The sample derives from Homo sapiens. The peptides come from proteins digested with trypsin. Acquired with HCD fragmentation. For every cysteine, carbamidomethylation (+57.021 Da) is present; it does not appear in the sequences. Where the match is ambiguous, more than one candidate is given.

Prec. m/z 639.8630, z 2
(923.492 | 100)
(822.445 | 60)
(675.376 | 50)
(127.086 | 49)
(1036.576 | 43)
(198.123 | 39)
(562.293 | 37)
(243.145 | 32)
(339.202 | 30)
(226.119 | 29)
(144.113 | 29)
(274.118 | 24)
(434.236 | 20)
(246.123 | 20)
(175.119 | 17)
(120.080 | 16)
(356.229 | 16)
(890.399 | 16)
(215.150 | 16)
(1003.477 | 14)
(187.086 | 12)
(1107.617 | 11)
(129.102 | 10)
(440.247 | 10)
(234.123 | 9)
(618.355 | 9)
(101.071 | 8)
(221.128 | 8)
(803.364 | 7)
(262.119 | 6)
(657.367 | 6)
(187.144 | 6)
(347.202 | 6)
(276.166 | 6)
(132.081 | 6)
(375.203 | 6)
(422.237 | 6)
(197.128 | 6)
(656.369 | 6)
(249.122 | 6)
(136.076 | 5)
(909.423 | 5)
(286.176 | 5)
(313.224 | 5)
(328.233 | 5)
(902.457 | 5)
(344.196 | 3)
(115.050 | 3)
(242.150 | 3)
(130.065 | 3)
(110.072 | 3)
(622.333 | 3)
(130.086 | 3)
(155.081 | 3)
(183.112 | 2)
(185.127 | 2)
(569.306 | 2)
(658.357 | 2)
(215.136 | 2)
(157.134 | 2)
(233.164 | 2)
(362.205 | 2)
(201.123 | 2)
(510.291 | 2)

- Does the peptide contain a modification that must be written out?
  Yes, it bears carbamylation on the N-terminus.

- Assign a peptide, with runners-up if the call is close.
  [Carbamyl]-KAITFLQSATR, probability 99%

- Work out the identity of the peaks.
  175.119 y1, 276.166 y2, 347.202 y3, 434.236 y4, 562.293 y5, 675.376 y6, 822.445 y7, 923.492 y8, 1036.576 y9, 1107.617 y10, 243.145 b2, 356.229 b3, 657.367 y6-H2O, 658.357 y6-NH3, 226.119 b2-NH3, 339.202 b3-NH3, 440.247 b4-NH3, 144.113 a1, 215.150 a2, 328.233 a3, 157.134 AI-CO internal, 185.127 AI internal, 221.128 TF-CO internal, 242.150 LQ internal, 249.122 TF internal, 286.176 AIT internal, 344.196 ITF-H2O internal, 362.205 ITF internal, 101.071 Imm-Q, 120.080 Imm-F

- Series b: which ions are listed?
  b2 and b3.

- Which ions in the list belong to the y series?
  y1, y2, y3, y4, y5, y6, y7, y8, y9 and y10.

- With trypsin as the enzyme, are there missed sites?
  1, located after K1.

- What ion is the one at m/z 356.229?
  At m/z 356.229: b3, corresponding to the first 3 residues (KAI), charge 1+.